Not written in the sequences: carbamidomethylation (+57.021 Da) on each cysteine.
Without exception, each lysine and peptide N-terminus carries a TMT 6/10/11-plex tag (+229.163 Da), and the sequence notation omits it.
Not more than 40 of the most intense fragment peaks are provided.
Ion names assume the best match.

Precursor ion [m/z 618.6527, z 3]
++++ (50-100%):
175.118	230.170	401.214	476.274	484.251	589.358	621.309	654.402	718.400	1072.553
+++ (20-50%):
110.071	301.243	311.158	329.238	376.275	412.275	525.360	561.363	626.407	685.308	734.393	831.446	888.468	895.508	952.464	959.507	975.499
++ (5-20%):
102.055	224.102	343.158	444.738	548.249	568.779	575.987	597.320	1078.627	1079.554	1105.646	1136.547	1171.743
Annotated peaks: 175.118 (y1) | 401.214 (y3) | 548.249 (y4) | 685.308 (y5) | 343.158 (y5 2+) | 952.464 (y8) | 1136.547 (y10) | 568.779 (y10 2+) | 329.238 (b1) | 476.274 (b2) | 589.358 (b3) | 718.400 (b4) | 959.507 (b7) | 484.251 (y4-CH4SO) | 621.309 (y5-CH4SO) | 311.158 (y5-CH4SO 2+) | 734.393 (y6-CH4SO) | 831.446 (y7-CH4SO) | 888.468 (y8-CH4SO) | 975.499 (y9-CH4SO) | 1072.553 (y10-CH4SO) | 412.275 (b2-CH4SO) | 525.360 (b3-CH4SO) | 654.402 (b4-CH4SO) | 895.508 (b7-CH4SO) | 1105.646 (b9-CH4SO) | 301.243 (a1) | 561.363 (a3) | 597.320 (p-CH4SO 3+) | 102.055 (imm. E) | 110.071 (imm. H) | 230.170 (whole tag)
ID: VM[+15.9949]IEPSGPIHM[+15.9949]PER, 0.99
Modified residues: oxidation on M2 and oxidation on M11
Molecular formula: C77[13C]4H133N20[15N]O24S2
Intensity explained: 91%
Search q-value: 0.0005
Organism: Mus musculus
Order not shown by the fragments: P5-S6, P8-I9, P12-E13

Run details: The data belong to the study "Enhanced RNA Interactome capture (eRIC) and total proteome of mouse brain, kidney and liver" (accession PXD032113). Taxonomy: Mus musculus. Organ cryosections UV-crosslinked (254 nm) or not, lysed, poly(A) RNPs captured on LNA2.T beads and RNase-eluted; SP3 digestion, TMT10plex labelling, high-pH fractionation; nano-LC C18 on Orbitrap Fusion Lumos, positive DDA. The peptides result from digestion with trypsin. These spectra were measured on Orbitrap Fusion Lumos.